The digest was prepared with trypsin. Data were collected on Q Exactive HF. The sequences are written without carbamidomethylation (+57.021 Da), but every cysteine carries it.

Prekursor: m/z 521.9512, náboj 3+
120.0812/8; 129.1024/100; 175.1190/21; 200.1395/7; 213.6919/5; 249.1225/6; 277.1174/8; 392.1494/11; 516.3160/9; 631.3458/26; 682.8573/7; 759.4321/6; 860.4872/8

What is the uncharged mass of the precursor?
Neutral mass: 1562.832 Da; formula: (m/z − 1.00728) × 3.

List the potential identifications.
AKFEDLTKDLLDR (confident, 99%)

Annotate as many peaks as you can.
175.1190: y1 +R
516.3160: y4 +LLD
631.3458: y5 +D
759.4321: y6 +K
860.4872: y7 +T
682.8573: y11^2
200.1395: b2 +AK
249.1225: int(FE-CO)
277.1174: int(FE)
120.0812: immonium F